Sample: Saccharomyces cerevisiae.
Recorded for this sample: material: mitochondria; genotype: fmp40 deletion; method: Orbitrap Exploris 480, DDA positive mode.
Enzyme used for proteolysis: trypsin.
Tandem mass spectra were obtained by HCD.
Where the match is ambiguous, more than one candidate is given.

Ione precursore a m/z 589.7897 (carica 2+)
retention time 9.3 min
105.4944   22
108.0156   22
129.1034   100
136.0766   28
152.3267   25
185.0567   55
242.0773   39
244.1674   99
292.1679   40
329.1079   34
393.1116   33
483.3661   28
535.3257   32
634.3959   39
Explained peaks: 244.1674: y2 +PK, 535.3257: y4 +YK, 634.3959: y5 +V, 185.0567: b2 +SN[-17.0265], 242.0773: b3 +G, 329.1079: b4 +S, 129.1034: y1-H2O, 292.1679: int(YK), 136.0766: imm. Y
Proposed sequence: SN[-17.0265]GSSEVYKPK
Confidence: favoured, 75%
Precursor neutral mass: 1177.565 Da